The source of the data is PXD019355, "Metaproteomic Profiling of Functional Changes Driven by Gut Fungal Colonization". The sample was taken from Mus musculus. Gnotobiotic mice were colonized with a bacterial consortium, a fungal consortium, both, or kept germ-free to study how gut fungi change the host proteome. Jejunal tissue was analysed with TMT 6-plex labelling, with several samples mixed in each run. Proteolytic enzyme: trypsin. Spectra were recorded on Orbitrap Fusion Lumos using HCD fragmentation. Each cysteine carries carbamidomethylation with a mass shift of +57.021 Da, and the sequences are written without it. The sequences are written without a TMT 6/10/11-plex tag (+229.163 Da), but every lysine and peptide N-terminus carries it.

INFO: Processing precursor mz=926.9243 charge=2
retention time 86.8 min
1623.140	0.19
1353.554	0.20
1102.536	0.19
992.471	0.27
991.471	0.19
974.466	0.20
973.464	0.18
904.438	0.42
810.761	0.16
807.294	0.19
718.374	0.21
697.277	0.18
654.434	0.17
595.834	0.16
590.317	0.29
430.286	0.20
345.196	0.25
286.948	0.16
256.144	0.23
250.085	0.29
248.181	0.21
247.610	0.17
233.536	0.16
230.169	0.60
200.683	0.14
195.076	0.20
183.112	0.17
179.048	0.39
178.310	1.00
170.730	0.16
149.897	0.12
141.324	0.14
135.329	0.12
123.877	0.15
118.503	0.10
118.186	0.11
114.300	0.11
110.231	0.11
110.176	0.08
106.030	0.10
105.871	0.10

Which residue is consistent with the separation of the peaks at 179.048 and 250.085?
Measured gap 71.037 versus residue mass 71.037: a match to alanine (A).

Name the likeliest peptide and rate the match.
TVCQGESPWVTEAC
Confidence in the match: 99%
Other possibilities: n/a

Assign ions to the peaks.
y1 (179.05), whole tag (230.17), y2 (250.09), b2 (430.29), b3 (590.32), b4 (718.37), b6 (904.44), b7-H2O (973.46), b7-H2O iso1 (974.47), b7 (991.47)

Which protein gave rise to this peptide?
Ectonucleotide pyrophosphatase/phosphodiesterase family member 3 (Enpp3, Q6DYE8), residues 131 to 144.

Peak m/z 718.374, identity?
m/z 718.374 is labelled b4, which refers to the first 4 residues (TVCQ), charge 1+.

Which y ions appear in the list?
y1 and y2.

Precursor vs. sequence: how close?
The calculated m/z comes out at 926.9240, for an error of +0.3 ppm.